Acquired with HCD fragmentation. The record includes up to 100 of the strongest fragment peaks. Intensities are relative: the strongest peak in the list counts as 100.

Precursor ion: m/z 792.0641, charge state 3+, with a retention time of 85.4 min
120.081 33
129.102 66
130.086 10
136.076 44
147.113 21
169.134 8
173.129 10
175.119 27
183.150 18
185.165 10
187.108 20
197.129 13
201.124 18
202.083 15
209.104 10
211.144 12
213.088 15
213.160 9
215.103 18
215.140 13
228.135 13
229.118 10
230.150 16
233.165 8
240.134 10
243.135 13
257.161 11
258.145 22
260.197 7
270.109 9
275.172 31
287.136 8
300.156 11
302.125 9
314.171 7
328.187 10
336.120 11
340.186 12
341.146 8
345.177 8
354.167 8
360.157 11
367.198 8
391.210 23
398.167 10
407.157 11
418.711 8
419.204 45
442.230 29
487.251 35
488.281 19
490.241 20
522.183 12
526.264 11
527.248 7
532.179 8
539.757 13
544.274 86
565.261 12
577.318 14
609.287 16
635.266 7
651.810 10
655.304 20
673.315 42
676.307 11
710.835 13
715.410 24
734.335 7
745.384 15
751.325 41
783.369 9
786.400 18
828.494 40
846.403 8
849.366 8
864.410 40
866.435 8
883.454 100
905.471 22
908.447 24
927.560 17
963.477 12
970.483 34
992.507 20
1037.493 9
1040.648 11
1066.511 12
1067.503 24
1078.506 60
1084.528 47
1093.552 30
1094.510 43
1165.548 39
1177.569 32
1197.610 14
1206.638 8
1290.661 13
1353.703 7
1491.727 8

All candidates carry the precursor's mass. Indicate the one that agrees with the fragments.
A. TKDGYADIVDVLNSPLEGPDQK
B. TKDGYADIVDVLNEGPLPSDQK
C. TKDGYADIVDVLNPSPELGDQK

Answer: A
How many b and y ions match? 23 for A, 16 for B and 17 for C.

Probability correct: 99%
Fragment assignments: 129.10: y1-H2O, 130.09: y1-NH3, 136.08: imm. Y, 147.11: y1, 183.15: internal-PL-CO, 185.17: internal-IV-CO, 187.11: internal-VD-CO, 201.12: internal-DI-CO, 202.08: internal-NS, 211.14: internal-PL, 213.09: internal-PD, 213.16: internal-IV, 215.10: internal-VD, 215.14: internal-LE-CO, 228.14: internal-LN, 229.12: internal-DI, 230.15: b2, 243.14: internal-LE, 257.16: y2-H2O, 258.15: y2-NH3, 270.11: internal-GPD, 275.17: y2, 300.16: internal-ADI, 314.17: internal-VDV, 328.19: internal-DIV, 336.12: internal-DGY, 340.19: internal-PLE, 341.15: internal-PDQ, 345.18: b3, 398.17: internal-GPDQ, 407.16: internal-DGYA, 442.23: y8^2, 487.25: y4, 526.26: y5-H2O, 527.25: y5-NH3, 539.76: b10^2, 544.27: y5, 565.26: b5, 609.29: internal-PLEGPD, 655.30: y6-H2O, 673.32: y6, 751.33: b7, 786.40: y7, 846.40: b8-H2O, 864.41: b8, 883.45: y8, 905.47: y17^2, 963.48: b9, 970.48: y9, 1066.51: y10-H2O, 1067.50: y10-NH3, 1078.51: b10, 1084.53: y10, 1177.57: b11, 1197.61: y11, 1290.66: b12, 1491.73: b14